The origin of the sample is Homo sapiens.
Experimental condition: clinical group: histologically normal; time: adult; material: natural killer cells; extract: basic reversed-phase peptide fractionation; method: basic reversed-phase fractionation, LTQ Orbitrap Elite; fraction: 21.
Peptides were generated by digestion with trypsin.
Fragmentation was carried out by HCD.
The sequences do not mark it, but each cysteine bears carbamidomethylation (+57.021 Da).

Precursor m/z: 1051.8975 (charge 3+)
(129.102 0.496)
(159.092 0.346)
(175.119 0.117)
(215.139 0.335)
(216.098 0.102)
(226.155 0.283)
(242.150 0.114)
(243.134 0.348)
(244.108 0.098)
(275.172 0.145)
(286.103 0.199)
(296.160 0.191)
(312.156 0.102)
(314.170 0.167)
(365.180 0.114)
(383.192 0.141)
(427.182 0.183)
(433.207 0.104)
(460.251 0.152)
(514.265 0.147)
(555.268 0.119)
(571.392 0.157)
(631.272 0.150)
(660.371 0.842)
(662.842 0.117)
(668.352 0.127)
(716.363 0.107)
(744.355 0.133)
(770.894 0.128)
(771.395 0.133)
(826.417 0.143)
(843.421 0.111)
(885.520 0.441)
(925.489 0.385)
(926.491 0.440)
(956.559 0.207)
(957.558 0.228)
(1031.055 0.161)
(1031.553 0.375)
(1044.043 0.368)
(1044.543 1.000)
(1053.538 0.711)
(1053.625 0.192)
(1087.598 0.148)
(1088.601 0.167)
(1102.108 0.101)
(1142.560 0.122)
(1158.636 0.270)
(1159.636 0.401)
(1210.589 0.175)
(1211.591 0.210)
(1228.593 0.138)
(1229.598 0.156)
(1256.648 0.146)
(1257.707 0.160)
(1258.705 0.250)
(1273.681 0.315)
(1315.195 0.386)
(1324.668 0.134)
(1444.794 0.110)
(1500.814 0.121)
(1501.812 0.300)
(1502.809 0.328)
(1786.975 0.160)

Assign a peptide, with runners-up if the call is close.
[Carbamyl]-LFNHLSAVSESIQALGWVAMAPKPGPYVK
ID confidence: almost certain

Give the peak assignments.
y6: 660.37
y8: 885.52
y9: 956.56
y10: 1087.60
y11: 1158.64
y12: 1257.71
y14: 1500.81
b4: 555.27
b5: 668.35
b7: 826.42
b8: 925.49
b11: 1228.59
b14++: 770.89
b11-H2O: 1210.59
a1: 129.10
ALG internal: 242.15
PGPYV internal: 514.27
immonium W: 159.09
b14++ isotope: 771.40
b8 isotope: 926.49
y9 isotope: 957.56
y10 isotope: 1088.60
b11-H2O isotope: 1211.59
b11 isotope: 1229.60